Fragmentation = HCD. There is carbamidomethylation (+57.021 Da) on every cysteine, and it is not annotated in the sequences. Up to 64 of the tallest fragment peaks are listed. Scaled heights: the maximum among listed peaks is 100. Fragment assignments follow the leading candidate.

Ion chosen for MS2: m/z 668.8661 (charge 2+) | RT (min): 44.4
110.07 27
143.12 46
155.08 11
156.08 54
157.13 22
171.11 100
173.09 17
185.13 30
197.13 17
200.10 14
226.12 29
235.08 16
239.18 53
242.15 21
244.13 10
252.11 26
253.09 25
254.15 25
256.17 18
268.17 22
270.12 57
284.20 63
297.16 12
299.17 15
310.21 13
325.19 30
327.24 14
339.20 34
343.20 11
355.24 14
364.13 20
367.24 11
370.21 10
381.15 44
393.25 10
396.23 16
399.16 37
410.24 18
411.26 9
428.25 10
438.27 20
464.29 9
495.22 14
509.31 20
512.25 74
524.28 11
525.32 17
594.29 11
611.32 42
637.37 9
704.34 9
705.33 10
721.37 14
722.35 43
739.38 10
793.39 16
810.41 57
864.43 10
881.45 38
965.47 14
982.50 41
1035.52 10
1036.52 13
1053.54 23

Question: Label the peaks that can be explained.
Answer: y1 +H = 156.08 | y2 +N = 270.12 | y3 +E = 399.16 | y4 +L = 512.25 | y5 +V = 611.32 | y6 +Q = 739.38 | y7 +A = 810.41 | y8 +A = 881.45 | y9 +T = 982.50 | y10 +A = 1053.54 | b2 +VA = 171.11 | b3 +L = 284.20 | b4 +A = 355.24 | y2-H2O = 252.11 | y2-NH3 = 253.09 | y3-H2O = 381.15 | y4-NH3 = 495.22 | y5-NH3 = 594.29 | y6-H2O = 721.37 | y6-NH3 = 722.35 | y7-NH3 = 793.39 | y8-NH3 = 864.43 | y9-NH3 = 965.47 | y10-H2O = 1035.52 | b5-H2O = 438.27 | b6-H2O = 509.31 | a2 = 143.12 | a4 = 327.24 | int(AT-H2O) = 155.08 | int(AL-CO) = 157.13 | int(AT) = 173.09 | int(AL) = 185.13 | int(AQ) = 200.10 | int(ATA-H2O) = 226.12 | int(ATA) = 244.13 | int(ALA) = 256.17 | int(AQV) = 299.17 | int(AAQV) = 370.21 | immonium H = 110.07 | y10-H2O iso1 = 1036.52

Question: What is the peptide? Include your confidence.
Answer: VALATAAQVLENH, probability 99%

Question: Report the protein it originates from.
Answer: TBC1 domain family member 22B (TBC1D22B, Q9NU19), residues 92 to 104.